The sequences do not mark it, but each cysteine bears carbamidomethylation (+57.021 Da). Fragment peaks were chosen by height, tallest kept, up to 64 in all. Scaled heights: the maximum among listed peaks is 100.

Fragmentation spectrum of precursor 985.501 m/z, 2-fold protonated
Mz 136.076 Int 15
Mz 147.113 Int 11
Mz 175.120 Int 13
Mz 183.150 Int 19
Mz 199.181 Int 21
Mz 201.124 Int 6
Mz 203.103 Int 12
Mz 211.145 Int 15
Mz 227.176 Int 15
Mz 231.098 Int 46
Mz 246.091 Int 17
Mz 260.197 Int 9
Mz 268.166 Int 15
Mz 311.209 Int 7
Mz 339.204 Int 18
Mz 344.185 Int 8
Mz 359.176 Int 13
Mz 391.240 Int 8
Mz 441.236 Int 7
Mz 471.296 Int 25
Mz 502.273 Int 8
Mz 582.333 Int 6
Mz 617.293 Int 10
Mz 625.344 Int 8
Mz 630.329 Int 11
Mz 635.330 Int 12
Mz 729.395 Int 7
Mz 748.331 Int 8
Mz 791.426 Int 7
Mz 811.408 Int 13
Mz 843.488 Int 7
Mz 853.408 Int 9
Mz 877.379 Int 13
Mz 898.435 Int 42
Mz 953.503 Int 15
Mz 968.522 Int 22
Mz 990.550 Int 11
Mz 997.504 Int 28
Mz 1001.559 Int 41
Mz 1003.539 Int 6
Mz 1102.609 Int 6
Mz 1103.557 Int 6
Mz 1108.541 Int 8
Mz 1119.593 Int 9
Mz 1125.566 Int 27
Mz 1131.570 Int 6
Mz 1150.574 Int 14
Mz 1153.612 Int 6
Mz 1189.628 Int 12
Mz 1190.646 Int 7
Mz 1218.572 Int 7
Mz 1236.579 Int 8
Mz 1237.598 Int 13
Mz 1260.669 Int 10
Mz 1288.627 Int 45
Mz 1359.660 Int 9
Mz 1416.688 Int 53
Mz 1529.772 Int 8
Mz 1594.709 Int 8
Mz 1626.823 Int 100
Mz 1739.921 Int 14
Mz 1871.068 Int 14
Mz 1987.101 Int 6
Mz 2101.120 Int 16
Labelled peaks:
mz,ion
136.076,Y immonium
147.113,y1
183.150,int LP-CO
203.103,a2
211.145,int LP
231.098,b2
260.197,y2
268.166,int PLG
339.204,int PLGA
344.185,b3
391.240,y3
441.236,b4
625.344,y5
630.329,int PLGAYQ
811.408,y7
898.435,y8
997.504,y9
1108.541,y10-NH3
1125.566,y10
1288.627,y11
1359.660,y12
1416.688,y13
1529.772,y14
1626.823,y15
1739.921,y16
Peptide: TELPLGAYQVSGEYAMIK 99%
Share of listed intensity explained: 55%

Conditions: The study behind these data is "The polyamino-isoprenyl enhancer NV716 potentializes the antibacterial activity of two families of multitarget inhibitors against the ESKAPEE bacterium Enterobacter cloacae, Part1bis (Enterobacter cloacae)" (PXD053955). The specimen is from Enterobacter cloacae. The sample: strain: ATCC 23355; material: cell lysate; extract: streptavidin enrichment of click-labelled proteins. Protein digestion was performed with trypsin. MS/MS acquired on Q Exactive Plus. Fragment peaks have been charge-reduced to 1+ wherever their charge could be determined.